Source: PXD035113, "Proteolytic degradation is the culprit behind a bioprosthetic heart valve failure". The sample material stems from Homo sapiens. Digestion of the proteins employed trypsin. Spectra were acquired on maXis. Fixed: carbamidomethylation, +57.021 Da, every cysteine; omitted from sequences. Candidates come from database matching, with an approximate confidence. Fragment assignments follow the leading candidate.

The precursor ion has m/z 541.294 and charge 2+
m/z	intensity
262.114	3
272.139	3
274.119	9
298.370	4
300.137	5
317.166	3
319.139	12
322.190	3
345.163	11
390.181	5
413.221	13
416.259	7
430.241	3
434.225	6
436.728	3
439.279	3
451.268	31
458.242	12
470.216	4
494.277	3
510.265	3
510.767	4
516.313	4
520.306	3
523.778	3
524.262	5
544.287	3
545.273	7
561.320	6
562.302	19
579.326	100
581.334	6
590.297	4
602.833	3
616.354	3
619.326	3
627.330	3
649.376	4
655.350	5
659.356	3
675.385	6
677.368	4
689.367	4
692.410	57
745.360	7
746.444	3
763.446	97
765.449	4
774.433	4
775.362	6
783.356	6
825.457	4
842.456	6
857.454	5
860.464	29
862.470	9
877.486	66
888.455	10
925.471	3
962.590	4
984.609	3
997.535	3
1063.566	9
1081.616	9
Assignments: -
Peptide: not identified